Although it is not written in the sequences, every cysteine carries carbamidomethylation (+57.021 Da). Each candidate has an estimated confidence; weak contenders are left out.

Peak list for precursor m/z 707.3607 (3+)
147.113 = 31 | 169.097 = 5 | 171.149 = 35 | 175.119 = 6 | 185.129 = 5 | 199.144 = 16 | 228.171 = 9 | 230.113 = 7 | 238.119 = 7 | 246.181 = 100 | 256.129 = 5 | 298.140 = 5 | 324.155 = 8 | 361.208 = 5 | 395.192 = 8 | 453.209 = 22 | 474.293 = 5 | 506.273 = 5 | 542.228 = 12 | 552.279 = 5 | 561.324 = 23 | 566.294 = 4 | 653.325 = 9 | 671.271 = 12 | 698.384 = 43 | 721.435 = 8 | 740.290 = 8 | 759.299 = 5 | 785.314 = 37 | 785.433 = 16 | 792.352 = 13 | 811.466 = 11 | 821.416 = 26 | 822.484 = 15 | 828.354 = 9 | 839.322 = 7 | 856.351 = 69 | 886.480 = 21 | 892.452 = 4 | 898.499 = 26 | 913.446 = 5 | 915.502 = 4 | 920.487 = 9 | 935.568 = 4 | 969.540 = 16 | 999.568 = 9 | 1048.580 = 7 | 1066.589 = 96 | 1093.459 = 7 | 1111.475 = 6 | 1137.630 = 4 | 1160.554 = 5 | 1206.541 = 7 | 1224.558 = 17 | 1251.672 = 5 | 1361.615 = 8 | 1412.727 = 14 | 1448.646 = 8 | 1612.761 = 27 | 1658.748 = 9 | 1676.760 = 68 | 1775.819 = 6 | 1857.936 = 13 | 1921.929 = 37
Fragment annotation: y_1 = 147.113; y_2 = 246.181; y_3 = 361.208; y_4 = 474.293; y_5 = 561.324; y_6 = 698.384; y_7 = 811.466; y_8 = 898.499; y_9 = 969.540; y_10 = 1066.589; y_11 = 1137.630; y_12 = 1251.672; y_18 = 1921.929; b_2 = 199.144; y_2-H2O = 228.171; y_10-H2O = 1048.580; y_18-CH4SO = 1857.936; a_2 = 171.149; internal AP = 169.097; internal PAS-H2O = 238.119; internal PAS = 256.129; internal PEA = 298.140; internal PPE = 324.155; internal PPEA = 395.192; internal HSLD = 453.209; internal PASLH = 506.273; internal PPEAM(+15.99) = 542.228; internal PPEAM(+15.99)E = 671.271
Shortlist:
1) VVPPEAM(+15.99)ENAPASLHSLDVK (0.99)
Elemental formula: C92H150N24O31S
Cleavages seen: 13 of 19
Neutral mass: 2119.060 Da
Order not fixed by the main ion series: P3-E8

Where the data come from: The digesting enzyme was trypsin. The instrument was Q Exactive. Note that fragments of known charge are reported as if singly charged.